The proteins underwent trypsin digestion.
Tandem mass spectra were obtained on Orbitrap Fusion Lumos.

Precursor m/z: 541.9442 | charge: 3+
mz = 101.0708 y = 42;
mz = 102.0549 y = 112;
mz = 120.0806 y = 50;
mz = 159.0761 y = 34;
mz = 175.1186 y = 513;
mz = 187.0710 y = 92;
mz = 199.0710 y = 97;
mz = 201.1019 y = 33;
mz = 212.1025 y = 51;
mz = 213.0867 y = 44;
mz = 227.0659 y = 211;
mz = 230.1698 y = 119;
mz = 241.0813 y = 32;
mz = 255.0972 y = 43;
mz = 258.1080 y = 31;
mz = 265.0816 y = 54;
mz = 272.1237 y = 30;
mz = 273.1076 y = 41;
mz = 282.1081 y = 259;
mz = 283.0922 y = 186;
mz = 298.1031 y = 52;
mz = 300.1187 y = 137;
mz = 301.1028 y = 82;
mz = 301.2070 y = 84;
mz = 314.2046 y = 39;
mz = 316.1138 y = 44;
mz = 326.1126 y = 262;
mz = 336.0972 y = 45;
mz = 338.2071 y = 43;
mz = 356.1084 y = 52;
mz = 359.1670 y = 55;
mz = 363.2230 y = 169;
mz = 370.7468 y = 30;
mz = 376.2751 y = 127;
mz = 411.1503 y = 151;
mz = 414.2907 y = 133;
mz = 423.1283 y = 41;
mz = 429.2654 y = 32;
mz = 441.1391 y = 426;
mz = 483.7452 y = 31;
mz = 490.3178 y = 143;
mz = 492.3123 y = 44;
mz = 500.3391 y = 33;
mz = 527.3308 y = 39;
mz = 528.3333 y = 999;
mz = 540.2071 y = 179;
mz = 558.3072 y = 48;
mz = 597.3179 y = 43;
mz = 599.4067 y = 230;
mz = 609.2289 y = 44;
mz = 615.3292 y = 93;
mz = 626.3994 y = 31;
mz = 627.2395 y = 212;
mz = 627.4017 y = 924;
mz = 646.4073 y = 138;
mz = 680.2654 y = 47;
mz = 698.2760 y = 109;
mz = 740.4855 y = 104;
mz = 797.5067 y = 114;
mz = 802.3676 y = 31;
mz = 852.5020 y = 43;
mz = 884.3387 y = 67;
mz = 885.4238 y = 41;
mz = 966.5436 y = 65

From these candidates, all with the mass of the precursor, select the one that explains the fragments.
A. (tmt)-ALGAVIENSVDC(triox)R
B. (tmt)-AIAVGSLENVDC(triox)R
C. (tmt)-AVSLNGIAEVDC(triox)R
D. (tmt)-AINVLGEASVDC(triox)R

Candidate D, (tmt)-AINVLGEASVDC(triox)R. Series b and y, matched ions: 7 for A, 6 for B, 5 for C and 13 for D.

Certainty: 90%
Ions assigned: 175.1186 [y1+]; 326.1126 [y2+]; 441.1391 [y3+]; 540.2071 [y4+]; 627.2395 [y5+]; 698.2760 [y6+]; 884.3387 [y8+]; 301.2070 [b1+]; 414.2907 [b2+]; 528.3333 [b3+]; 627.4017 [b4+]; 740.4855 [b5+]; 797.5067 [b6+]; 423.1283 [y3-H2O+]; 609.2289 [y5-H2O+]; 680.2654 [y6-H2O+]; 500.3391 [a3+]; 599.4067 [a4+]; 159.0761 [int(AS)]; 187.0710 [int(GE)]; 258.1080 [int(GEA)]; 102.0549 [imm. E]; 230.1698 [whole tag]